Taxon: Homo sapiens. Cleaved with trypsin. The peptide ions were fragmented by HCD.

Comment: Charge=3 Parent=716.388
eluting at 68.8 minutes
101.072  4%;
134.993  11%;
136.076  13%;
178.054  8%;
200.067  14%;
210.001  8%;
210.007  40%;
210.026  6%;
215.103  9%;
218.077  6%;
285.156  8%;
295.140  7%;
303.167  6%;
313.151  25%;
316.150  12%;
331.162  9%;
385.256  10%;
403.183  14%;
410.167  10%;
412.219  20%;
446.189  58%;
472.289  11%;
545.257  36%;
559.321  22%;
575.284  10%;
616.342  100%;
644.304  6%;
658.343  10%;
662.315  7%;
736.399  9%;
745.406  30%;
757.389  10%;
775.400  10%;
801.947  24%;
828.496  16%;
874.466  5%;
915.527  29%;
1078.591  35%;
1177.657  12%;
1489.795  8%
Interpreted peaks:
ion	m/z
Q immonium	101.072
Y immonium	136.076
b_2-H2O+	200.067
int. DV	215.103
b_2+	218.077
a_3+	303.167
b_3-H2O+	313.151
int. SLD	316.150
b_3+	331.162
y_3+	385.256
int. PSQV	412.219
b_4+	446.189
y_4+	472.289
b_5+	545.257
y_5+	559.321
int. PSQVY	575.284
y_6+	616.342
b_6+	658.343
int. PSQVYS	662.315
y_14-H2O++	736.399
y_14++	745.406
y_15++	801.947
y_8+	828.496
y_9+	915.527
y_10+	1078.591
y_11+	1177.657
y_14+	1489.795
Peptide call: [Carbamyl]-SSLDVLPSQVYSLVGSSPLR, probability 99%
Chemical formula: C94H155N25O32 | Theoretical neutral mass: 2146.1270 Da | Protein match: Homeodomain-interacting protein kinase 1 (HIPK1, Q86Z02) | Protein positions: 856-875 | Organism: Homo sapiens | Stretches of unproven order: S1-S2, P7-Q9, L13-V14, P18-R20